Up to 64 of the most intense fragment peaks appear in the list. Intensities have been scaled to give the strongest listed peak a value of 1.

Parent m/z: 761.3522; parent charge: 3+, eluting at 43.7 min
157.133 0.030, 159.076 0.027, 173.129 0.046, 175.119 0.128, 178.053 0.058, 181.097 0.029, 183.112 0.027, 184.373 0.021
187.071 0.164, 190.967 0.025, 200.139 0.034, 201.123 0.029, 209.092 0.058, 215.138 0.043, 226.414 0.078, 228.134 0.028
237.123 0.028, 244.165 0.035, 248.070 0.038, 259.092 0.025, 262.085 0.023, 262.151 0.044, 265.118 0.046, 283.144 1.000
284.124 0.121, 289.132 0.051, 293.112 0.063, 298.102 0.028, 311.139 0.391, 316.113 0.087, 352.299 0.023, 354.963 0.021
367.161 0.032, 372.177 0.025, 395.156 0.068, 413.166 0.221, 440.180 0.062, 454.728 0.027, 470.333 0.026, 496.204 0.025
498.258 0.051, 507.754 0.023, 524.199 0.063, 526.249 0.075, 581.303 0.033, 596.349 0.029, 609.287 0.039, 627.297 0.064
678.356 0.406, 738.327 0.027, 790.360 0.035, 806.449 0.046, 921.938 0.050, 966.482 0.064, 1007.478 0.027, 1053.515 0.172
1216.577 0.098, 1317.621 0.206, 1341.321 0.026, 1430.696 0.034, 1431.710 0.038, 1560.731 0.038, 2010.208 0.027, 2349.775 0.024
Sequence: FYEPGEEITYSC[Carbamidomethyl]KPGYVSR
Probability: 0.99
Other candidates: -
Modifications: carbamidomethylation on C12; Molecular formula: C103H148N24O33S; Theoretical neutral mass: 2281.0361 Da; Bonds covered: 12 of 18; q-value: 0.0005; From protein: Beta-2-glycoprotein 1 (APOH, P02749); Cleavage: one end was not made by the enzyme; Order taken from the database: F1-Y2, P4-E7, G15-V17
Peak labels:
* 159.076 = internal GE-28
* 175.119 = y1
* 187.071 = internal GE
* 215.138 = internal IT
* 237.123 = internal TY-28
* 248.070 = internal SC[Carbamidomethyl]
* 259.092 = internal EE
* 262.151 = y2
* 265.118 = internal TY
* 283.144 = a2
* 284.124 = internal EPG
* 289.132 = internal C[Carbamidomethyl]K
* 293.112 = internal YE
* 298.102 = internal GEE-18
* 311.139 = b2
* 316.113 = internal GEE
* 372.177 = internal EEI
* 413.166 = internal EPGE
* 440.180 = b3
* 526.249 = internal PGEEI
* 581.303 = y5
* 627.297 = internal PGEEIT
* 678.356 = y6
* 806.449 = y7
* 921.938 = y16^2+
* 966.482 = y8
* 1053.515 = y9
* 1216.577 = y10
* 1317.621 = y11
* 1430.696 = y12
* 1431.710 = y12 M+1

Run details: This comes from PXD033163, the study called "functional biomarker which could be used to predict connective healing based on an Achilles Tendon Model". The specimen is from Homo sapiens. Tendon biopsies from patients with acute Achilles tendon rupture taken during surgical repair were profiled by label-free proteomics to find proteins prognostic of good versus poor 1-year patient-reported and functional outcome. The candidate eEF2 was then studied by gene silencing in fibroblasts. Digested with trypsin. Fragmented by HCD.